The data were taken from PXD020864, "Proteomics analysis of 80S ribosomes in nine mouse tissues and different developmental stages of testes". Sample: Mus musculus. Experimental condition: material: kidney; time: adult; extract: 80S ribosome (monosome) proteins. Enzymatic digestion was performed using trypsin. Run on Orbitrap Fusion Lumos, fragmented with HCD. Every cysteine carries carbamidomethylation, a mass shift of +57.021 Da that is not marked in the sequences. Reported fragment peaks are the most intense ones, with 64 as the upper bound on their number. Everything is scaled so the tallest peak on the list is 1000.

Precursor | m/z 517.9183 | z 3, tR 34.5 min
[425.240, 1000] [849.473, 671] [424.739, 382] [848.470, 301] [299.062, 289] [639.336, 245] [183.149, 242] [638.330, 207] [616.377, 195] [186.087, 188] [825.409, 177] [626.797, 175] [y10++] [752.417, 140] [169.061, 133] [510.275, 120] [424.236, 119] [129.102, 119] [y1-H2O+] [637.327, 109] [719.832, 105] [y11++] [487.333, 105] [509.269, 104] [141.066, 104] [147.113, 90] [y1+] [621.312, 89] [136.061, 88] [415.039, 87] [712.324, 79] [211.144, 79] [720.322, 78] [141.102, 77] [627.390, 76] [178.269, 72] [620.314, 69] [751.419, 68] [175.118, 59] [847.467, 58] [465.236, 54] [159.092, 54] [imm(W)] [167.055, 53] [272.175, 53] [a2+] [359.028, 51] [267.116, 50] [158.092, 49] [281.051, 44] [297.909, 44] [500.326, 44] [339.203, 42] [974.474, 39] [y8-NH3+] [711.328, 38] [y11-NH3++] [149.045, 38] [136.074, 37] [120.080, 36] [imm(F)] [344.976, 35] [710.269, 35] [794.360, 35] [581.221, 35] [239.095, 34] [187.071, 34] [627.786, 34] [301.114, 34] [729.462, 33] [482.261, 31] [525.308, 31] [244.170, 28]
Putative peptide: LWCTFHDKSMVK
Est. probability: 90%
Formula: C70H106N18O18S2
Monoisotopic mass: 1550.7374 Da
Mass error: -2.8 ppm
Bond coverage: 3 of 11
Protein match: Aldo-keto reductase family 1 member B1 (Akr1b1, P45376)
Observed mass: 1550.733 Da
Order not shown by the fragments: C3-V11